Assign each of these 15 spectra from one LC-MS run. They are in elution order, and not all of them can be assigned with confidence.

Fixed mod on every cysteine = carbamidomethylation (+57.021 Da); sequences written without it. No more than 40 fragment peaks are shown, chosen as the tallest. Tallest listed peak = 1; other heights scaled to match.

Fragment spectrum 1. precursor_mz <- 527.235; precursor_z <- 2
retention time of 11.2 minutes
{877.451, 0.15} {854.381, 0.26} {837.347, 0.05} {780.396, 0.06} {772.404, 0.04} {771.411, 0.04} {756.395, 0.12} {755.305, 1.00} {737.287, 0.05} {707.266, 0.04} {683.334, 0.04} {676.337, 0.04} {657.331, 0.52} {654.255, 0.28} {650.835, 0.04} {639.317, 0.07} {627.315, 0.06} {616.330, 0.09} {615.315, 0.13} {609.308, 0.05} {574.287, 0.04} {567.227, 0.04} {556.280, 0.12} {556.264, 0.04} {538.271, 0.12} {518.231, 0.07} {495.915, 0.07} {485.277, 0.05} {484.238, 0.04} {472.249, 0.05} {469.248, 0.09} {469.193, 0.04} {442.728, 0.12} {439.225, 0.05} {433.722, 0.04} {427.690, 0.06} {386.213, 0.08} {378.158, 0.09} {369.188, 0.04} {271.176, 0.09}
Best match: AGAVTST(+79.97)PNR [near certain]
Calculated monoisotopic mass: 1052.4652 Da; From protein: Protein phosphatase 1H (PPM1H, Q9ULR3); Protein positions: 107-116; Residues whose order the peaks leave open: A1-A3, P8-R10
Fragment matches:
m/z 755.31: y6
m/z 657.33: y6-H3PO4
m/z 654.26: y5
m/z 854.38: y7
m/z 442.73: y9-H3PO4++
m/z 756.40: y7-H3PO4
m/z 556.28: y5-H3PO4
m/z 378.16: y6++
m/z 386.21: y3
m/z 518.23: precursor-H2O++
m/z 427.69: y7++
m/z 737.29: y6-H2O
m/z 837.35: y7-NH3
m/z 369.19: y3-NH3
m/z 567.23: y4

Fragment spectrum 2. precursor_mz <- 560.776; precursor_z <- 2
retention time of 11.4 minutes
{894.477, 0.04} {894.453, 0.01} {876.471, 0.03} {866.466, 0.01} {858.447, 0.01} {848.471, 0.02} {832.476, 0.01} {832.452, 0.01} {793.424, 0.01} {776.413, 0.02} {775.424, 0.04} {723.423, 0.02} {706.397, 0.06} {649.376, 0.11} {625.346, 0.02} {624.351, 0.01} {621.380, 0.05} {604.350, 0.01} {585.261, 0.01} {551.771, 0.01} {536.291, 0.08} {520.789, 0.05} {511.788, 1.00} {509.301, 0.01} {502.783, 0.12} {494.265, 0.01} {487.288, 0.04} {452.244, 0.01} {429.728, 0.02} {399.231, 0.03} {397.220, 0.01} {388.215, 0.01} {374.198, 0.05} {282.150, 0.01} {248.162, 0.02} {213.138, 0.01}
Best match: RIEHLGS(+79.97)TK [likely]; else RIEHLGST(+79.97)K [long shot]
Too few site-determining ions to place the modification firmly.
From protein: Tensin-2 (TNS2, Q63HR2); Protein positions: 96-104
Fragment matches, assuming the first:
m/z 511.79: precursor-H3PO4++
m/z 649.38: b5
m/z 536.29: b4
m/z 706.40: b6
m/z 621.38: a5
m/z 374.20: y4-H3PO4
m/z 487.29: y5-H3PO4
m/z 775.42: b7-H3PO4
m/z 876.47: b8-H3PO4
m/z 399.23: b3
m/z 248.16: y2
m/z 551.77: precursor-H2O++
m/z 585.26: y5
m/z 388.22: b7-H3PO4++
m/z 866.47: y8-H3PO4

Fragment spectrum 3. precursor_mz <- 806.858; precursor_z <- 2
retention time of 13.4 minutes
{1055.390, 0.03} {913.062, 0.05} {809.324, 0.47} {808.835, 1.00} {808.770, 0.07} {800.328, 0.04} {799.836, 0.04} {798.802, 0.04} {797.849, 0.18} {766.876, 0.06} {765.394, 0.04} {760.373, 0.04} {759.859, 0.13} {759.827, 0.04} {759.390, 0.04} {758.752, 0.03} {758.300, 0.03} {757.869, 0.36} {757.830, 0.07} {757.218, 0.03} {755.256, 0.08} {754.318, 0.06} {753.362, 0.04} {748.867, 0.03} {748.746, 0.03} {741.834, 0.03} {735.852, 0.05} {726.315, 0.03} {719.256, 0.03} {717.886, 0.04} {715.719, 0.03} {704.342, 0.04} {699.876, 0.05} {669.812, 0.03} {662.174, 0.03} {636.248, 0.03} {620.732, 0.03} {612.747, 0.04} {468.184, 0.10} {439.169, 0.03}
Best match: KGT(+79.97)TPPRSPEAS(+79.97)PK [long shot]; else KGT(+79.97)TPPRS(+79.97)PEASPK [long shot]; else KGTT(+79.97)PPRSPEAS(+79.97)PK [long shot]; else KGTT(+79.97)PPRS(+79.97)PEASPK [long shot]
Too few site-determining ions to place the modification firmly.
Fragment matches, assuming the first:
m/z 757.87: precursor-H3PO4++
m/z 797.85: precursor-H2O++
m/z 468.18: b4

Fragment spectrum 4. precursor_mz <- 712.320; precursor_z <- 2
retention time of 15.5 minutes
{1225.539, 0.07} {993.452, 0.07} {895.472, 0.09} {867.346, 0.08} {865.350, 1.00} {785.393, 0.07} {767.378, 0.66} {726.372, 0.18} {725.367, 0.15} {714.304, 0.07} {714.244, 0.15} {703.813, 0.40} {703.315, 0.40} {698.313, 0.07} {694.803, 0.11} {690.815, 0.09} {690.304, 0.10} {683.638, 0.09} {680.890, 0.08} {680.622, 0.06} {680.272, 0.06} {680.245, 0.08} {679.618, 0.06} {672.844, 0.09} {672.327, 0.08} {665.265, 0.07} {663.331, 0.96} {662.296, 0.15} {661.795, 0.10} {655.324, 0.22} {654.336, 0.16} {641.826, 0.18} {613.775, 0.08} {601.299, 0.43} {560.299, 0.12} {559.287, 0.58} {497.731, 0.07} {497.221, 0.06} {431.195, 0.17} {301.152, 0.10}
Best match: TPTMKPS(+79.97)PSQNR [very likely]
Calculated monoisotopic mass: 1422.6327 Da; From protein: Striated muscle preferentially expressed protein kinase (SPEG, Q15772); Protein positions: 847-858; Residues whose order the peaks leave open: T3-M4, P6-S7, P8-R12
Fragment matches:
m/z 865.35: y7
m/z 663.33: precursor-H3PO4++
m/z 767.38: y7-H3PO4
m/z 559.29: b5
m/z 601.30: y5
m/z 703.81: precursor-NH3++
m/z 703.32: precursor-H2O++
m/z 431.20: b4
m/z 662.30: y11++ isotope
m/z 725.37: b7-H3PO4
m/z 661.80: y11++
m/z 895.47: y8-H3PO4
m/z 993.45: y8
m/z 1225.54: y10
m/z 497.22: y8++

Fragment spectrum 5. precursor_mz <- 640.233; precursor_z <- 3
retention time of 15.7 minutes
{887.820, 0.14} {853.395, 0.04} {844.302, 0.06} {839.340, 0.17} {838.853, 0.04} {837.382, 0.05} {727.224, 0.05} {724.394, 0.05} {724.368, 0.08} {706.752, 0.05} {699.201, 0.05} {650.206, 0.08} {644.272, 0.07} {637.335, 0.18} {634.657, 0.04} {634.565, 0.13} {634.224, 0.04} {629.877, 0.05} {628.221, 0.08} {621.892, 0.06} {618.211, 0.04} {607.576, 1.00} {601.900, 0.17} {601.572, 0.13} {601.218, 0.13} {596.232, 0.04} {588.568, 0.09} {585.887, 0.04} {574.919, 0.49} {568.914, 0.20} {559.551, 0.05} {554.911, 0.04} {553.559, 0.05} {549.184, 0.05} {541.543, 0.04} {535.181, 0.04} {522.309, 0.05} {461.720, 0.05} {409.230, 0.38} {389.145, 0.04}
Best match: GSSDGRGS(+79.97)DS(+79.97)ESDLPHR [likely]; else GSS(+79.97)DGRGSDS(+79.97)ESDLPHR [long shot]
Too few site-determining ions to place the modification firmly.
Fragment matches, assuming the first:
m/z 607.58: precursor-H3PO4+++
m/z 409.23: y3
m/z 637.34: y5
m/z 887.82: y15++
m/z 634.57: precursor-NH3+++
m/z 724.37: y6
m/z 650.21: b13-H3PO4++
m/z 844.30: y14++
m/z 706.75: b14-H3PO4++
m/z 699.20: b13++
m/z 549.18: b11-H3PO4++
m/z 461.72: y8-H3PO4++
m/z 522.31: y4
m/z 634.22: precursor-H2O+++
m/z 853.40: y7

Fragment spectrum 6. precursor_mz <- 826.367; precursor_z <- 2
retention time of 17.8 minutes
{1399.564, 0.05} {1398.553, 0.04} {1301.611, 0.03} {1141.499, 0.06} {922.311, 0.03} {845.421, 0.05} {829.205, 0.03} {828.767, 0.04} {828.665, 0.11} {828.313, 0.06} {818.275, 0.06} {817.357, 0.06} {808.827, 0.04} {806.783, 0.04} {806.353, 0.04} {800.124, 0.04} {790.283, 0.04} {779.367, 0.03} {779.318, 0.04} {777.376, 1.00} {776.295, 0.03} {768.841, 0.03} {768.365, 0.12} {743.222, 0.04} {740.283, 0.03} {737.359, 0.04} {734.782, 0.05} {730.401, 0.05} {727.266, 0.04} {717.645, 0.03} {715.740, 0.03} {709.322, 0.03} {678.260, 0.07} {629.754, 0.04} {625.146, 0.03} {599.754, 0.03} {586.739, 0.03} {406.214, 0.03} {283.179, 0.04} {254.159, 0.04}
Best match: RPS(+79.97)QEEDTQSIGPK [very likely]
Calculated monoisotopic mass: 1650.7250 Da; From protein: Cryptochrome-1 (CRY1, Q16526); Protein positions: 566-579; Residues whose order the peaks leave open: R1-P2, S3-E5, T8-K14
Fragment matches:
m/z 777.38: precursor-H3PO4++
m/z 678.26: b5
m/z 817.36: precursor-H2O++
m/z 730.40: y7
m/z 845.42: y8
m/z 1399.56: y12 isotope
m/z 1398.55: y12
m/z 790.28: b6-NH3
m/z 254.16: b2
m/z 709.32: b6-H3PO4
m/z 922.31: b7

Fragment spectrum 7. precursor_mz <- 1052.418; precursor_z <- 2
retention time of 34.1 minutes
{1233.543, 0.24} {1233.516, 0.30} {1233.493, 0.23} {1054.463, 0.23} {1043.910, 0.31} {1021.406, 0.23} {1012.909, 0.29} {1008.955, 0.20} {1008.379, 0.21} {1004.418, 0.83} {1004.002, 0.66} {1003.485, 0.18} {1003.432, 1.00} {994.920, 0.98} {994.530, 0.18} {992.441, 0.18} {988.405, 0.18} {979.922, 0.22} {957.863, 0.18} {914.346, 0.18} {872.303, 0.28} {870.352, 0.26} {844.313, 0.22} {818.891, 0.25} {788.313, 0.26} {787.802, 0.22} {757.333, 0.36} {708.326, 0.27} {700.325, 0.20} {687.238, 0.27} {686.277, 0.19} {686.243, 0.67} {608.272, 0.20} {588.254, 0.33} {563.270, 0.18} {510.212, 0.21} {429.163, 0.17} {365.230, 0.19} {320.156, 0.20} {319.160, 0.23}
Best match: KS(+79.97)STSDWPTDNQDGWDGK [long shot]; else KSS(+79.97)TSDWPTDNQDGWDGK [long shot]; else KSSTS(+79.97)DWPTDNQDGWDGK [long shot]; else KSST(+79.97)SDWPTDNQDGWDGK [long shot]
Too few site-determining ions to place the modification firmly.
Fragment matches, assuming the first:
m/z 1003.43: precursor-H3PO4++
m/z 686.24: b6
m/z 588.25: b6-H3PO4
m/z 1043.91: precursor-NH3++
m/z 872.30: b7
m/z 788.31: y7-NH3
m/z 319.16: y3

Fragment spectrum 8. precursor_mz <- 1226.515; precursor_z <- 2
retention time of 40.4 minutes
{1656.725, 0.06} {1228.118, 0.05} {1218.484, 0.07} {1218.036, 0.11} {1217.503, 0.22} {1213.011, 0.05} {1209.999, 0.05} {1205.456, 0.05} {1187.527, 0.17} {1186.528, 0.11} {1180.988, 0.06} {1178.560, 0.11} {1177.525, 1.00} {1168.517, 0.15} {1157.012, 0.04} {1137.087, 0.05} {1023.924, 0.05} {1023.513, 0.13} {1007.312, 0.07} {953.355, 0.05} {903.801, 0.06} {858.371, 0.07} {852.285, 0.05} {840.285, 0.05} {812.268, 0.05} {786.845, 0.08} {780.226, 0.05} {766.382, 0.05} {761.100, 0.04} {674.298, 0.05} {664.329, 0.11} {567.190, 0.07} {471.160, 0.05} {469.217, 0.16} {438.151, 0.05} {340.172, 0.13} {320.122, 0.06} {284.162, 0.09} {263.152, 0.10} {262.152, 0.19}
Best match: RNS(+79.97)EGSELSCTEGSLTSSLDSR [very likely]
Calculated monoisotopic mass: 2451.0221 Da; From protein: Rho GTPase-activating protein 21 (ARHGAP21, Q5T5U3); Protein positions: 1667-1688; Residues whose order the peaks leave open: R1-S3, G5-E7, S9-T16, S17-D20, S21-R22
Fragment matches:
m/z 1177.53: precursor-H3PO4++
m/z 1217.50: precursor-H2O++
m/z 262.15: y2
m/z 469.22: b4-H3PO4
m/z 340.17: b3-H3PO4
m/z 664.33: y6
m/z 567.19: b4
m/z 840.29: b7
m/z 953.36: b8
m/z 438.15: b3

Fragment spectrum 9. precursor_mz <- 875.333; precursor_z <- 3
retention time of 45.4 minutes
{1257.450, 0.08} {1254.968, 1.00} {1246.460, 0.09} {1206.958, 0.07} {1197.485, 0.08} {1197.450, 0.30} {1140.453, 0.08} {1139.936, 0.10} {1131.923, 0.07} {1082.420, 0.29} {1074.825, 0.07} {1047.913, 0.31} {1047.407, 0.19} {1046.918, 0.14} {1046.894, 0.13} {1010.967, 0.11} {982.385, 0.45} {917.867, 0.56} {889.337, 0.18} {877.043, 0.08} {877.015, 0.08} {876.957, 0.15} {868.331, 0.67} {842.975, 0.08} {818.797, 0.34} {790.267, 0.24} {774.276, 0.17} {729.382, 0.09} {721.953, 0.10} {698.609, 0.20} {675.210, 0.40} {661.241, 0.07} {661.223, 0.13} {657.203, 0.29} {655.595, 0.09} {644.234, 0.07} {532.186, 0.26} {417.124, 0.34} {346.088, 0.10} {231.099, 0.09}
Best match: HNS(+79.97)MEDARELDEEVVEEADDDP [very likely]
Calculated monoisotopic mass: 2622.9905 Da; From protein: Intraflagellar transport protein 140 homolog (IFT140, Q96RY7); Protein positions: 1441-1462; Residues whose order the peaks leave open: H1-E13
Fragment matches:
m/z 1254.97: b21++
m/z 868.33: b14++
m/z 917.87: b15++
m/z 982.39: b16++
m/z 818.80: b13++
m/z 417.12: int ADDD
m/z 1197.45: b20++
m/z 1082.42: b18++
m/z 532.19: y5
m/z 790.27: y7
m/z 889.34: y8
m/z 1046.92: b17++
m/z 661.22: y6
m/z 346.09: int DDD
m/z 1139.94: b19++
m/z 1246.46: b10-NH3
m/z 231.10: y2

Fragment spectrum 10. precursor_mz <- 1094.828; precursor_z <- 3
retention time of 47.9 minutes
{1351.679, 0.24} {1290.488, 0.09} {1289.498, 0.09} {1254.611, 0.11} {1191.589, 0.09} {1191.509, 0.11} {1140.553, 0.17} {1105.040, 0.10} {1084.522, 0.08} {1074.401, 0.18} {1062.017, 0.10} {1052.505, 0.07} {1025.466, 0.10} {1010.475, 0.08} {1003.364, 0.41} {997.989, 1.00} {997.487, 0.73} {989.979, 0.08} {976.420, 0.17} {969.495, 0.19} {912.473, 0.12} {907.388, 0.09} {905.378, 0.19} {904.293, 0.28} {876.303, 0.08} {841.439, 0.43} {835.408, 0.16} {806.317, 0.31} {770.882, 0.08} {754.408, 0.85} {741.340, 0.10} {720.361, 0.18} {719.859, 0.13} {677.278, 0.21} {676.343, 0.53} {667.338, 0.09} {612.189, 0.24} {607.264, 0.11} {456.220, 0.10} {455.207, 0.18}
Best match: VDS(+79.97)TEYEVASQPEVETSPLGDGASPGPEQVK [likely]; else VDST(+79.97)EYEVASQPEVETSPLGDGASPGPEQVK [long shot]
Too few site-determining ions to place the modification firmly.
From protein: Y+L amino acid transporter 1 (SLC7A7, Q9UM01); Protein positions: 2-32
Fragment matches, assuming the first:
m/z 997.99: y20++ isotope
m/z 754.41: y7
m/z 997.49: y20++
m/z 676.34: y14++
m/z 841.44: y8
m/z 1003.36: b8
m/z 806.32: b7-H3PO4
m/z 904.29: b7
m/z 612.19: b5
m/z 1351.68: y14
m/z 677.28: b6-H3PO4
m/z 905.38: b8-H3PO4
m/z 969.50: y10
m/z 720.36: y15++ isotope
m/z 1074.40: b9
m/z 1140.55: y23++
m/z 976.42: b9-H3PO4
m/z 719.86: y15++
m/z 912.47: y9
m/z 1191.51: b11-H3PO4
m/z 1105.04: y22++
m/z 1289.50: b11
m/z 667.34: y14-H2O++
m/z 876.30: a7
m/z 1084.52: y11
m/z 1052.51: y21-H2O++

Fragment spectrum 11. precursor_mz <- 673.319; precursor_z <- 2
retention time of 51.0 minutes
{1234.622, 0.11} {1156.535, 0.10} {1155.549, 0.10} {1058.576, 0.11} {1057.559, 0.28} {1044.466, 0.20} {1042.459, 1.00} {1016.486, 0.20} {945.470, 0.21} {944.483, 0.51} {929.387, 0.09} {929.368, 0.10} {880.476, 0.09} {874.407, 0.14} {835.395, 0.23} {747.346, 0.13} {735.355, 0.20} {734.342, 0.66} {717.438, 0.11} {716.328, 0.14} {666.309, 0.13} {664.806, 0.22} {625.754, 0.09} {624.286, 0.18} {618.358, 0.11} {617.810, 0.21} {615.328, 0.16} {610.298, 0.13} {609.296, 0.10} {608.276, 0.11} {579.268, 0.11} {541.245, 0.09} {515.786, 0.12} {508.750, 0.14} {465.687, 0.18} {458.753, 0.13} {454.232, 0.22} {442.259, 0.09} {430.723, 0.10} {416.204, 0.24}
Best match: LGGPEGPGS(+79.97)PLLAT [very likely]
Calculated monoisotopic mass: 1344.6326 Da; From protein: INO80 complex subunit B (INO80B, Q9C086); Protein positions: 343-356; Residues whose order the peaks leave open: L1-E5, P7-P10, A13-T14
Fragment matches:
m/z 1042.46: b11
m/z 734.34: b9-H3PO4
m/z 944.48: b11-H3PO4
m/z 1057.56: b12-H3PO4
m/z 835.40: y8
m/z 664.81: precursor-NH3++
m/z 454.23: b5
m/z 874.41: y9-H2O
m/z 1155.55: b12
m/z 929.37: b10

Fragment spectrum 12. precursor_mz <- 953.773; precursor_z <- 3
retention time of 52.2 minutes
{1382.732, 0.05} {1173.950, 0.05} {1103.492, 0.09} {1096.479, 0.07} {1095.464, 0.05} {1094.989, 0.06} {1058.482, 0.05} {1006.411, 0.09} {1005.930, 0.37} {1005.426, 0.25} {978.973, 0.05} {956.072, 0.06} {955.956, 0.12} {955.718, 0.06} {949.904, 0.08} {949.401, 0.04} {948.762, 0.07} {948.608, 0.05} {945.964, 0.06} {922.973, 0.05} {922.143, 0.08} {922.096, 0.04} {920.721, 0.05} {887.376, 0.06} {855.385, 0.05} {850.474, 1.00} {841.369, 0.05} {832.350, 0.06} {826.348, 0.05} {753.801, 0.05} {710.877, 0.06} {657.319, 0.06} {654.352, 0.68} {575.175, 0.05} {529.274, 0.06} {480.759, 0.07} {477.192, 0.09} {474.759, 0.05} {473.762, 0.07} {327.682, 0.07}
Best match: TYETPPPSPGLDPTFS(+79.97)NQPVPPDAVR [long shot]; else TYET(+79.97)PPPSPGLDPTFSNQPVPPDAVR [long shot]; else T(+79.97)YETPPPSPGLDPTFSNQPVPPDAVR [long shot]; else TY(+79.97)ETPPPSPGLDPTFSNQPVPPDAVR [long shot]
Too few site-determining ions to place the modification firmly.
Fragment matches, assuming the first:
m/z 850.47: y8
m/z 654.35: y6
m/z 477.19: b4-H2O
m/z 327.68: y6++
m/z 480.76: y9-H2O++
m/z 855.39: b8-H2O

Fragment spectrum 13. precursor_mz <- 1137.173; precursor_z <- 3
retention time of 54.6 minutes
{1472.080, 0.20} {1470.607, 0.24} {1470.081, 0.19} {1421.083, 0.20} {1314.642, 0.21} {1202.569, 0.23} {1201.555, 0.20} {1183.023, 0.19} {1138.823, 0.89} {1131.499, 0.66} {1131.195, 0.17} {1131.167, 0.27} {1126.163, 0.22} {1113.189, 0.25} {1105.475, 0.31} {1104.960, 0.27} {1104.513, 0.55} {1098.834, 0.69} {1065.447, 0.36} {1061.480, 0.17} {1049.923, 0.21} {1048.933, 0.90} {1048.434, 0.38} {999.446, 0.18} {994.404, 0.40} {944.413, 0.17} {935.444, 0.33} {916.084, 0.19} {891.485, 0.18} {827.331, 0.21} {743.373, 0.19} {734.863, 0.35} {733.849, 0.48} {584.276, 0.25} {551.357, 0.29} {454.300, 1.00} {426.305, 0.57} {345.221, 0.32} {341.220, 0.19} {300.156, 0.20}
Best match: no reliable match

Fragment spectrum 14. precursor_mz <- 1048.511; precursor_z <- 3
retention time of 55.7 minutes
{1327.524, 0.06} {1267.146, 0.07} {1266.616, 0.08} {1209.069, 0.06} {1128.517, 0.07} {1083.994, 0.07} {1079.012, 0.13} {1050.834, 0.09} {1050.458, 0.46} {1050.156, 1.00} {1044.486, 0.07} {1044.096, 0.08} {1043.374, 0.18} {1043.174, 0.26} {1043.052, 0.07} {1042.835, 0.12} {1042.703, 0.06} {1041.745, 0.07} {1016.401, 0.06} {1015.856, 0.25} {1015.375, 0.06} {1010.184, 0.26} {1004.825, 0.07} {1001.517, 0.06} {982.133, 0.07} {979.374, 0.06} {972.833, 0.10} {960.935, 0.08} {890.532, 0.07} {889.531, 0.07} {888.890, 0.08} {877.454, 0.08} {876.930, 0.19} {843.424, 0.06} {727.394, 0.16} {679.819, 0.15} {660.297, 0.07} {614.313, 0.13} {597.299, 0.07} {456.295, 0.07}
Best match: LSGINEIPRPFS(+79.97)PPVTSNTS(+79.97)PPPAAPLAR [toss-up]; else LSGINEIPRPFS(+79.97)PPVTS(+79.97)NTSPPPAAPLAR [long shot]
Too few site-determining ions to place the modification firmly.
Fragment matches, assuming the first:
m/z 1043.17: precursor-NH3+++ isotope
m/z 1015.86: precursor-H3PO4+++
m/z 876.93: y17++
m/z 727.39: b7
m/z 679.82: y13++
m/z 614.31: b6
m/z 1079.01: b20-H3PO4++
m/z 1042.84: precursor-NH3+++
m/z 597.30: b6-NH3
m/z 890.53: y9 isotope
m/z 889.53: y9
m/z 456.30: y4
m/z 1209.07: y22++

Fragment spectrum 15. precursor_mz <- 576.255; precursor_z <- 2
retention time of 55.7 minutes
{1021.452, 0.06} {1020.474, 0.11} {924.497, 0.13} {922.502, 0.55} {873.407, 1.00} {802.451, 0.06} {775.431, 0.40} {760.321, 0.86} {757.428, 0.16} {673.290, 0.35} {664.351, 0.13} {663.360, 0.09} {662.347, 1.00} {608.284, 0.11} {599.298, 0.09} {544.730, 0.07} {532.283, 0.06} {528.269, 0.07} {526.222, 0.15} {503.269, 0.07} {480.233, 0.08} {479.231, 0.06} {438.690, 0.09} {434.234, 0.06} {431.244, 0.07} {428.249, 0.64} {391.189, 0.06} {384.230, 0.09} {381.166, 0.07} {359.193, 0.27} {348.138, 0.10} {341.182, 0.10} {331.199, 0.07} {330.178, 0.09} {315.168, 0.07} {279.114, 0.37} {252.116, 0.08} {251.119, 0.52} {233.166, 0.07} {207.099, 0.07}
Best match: MFLSFPT(+79.97)TK [toss-up]; else MFLSFPTT(+79.97)K [toss-up]
Too few site-determining ions to place the modification firmly.
Fragment matches, assuming the first:
m/z 873.41: y7
m/z 662.35: y6-H3PO4
m/z 760.32: y6
m/z 428.25: y4-H3PO4
m/z 922.50: y8-H3PO4
m/z 251.12: a2
m/z 775.43: y7-H3PO4
m/z 279.11: b2
m/z 673.29: y5
m/z 526.22: y4
m/z 608.28: b5-H2O
m/z 1020.47: y8
m/z 331.20: y3-H3PO4
m/z 479.23: b4

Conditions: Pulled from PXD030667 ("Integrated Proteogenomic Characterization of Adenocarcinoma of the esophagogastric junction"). The sample was sourced from Homo sapiens. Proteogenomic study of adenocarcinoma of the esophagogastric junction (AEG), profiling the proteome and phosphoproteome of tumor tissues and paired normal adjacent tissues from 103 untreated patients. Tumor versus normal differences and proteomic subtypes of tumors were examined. Enzyme: trypsin. The mass spectrometer used for acquisition was autoflex.